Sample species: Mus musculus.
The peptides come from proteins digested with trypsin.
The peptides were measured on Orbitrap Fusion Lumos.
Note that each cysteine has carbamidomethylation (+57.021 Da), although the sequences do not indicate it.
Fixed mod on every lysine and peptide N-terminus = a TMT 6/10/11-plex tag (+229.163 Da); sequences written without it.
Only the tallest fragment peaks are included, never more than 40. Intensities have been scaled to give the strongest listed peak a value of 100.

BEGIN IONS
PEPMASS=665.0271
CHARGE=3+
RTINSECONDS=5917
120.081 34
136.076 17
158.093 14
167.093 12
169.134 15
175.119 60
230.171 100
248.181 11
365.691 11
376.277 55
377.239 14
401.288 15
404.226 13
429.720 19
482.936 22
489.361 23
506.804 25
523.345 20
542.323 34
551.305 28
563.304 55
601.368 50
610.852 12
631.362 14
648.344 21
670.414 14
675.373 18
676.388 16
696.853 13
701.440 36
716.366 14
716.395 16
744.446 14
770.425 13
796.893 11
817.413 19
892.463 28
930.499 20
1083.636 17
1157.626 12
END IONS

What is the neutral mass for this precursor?
1992.059 Da, found by subtracting 1.00728 from the m/z and multiplying the difference by 3.

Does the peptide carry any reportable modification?
Yes, namely deamidation on N11.

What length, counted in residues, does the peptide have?
16 residues in total.

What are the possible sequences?
FADLTDAASRN[Deamidated]AELLR - 99%

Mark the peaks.
y1 at 175.119, y3 at 401.288, y5 at 601.368, y6 at 716.395, y10²⁺ at 551.305, b1 at 377.239, b3 at 563.304, b4 at 676.388, b6 at 892.463, b11²⁺ at 696.853, b13²⁺ at 796.893, y1-NH3 at 158.093, Imm-F at 120.081, intact tag at 230.171

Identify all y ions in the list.
y1, y3, y5, y6 and y10.

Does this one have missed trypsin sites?
1, namely after R10.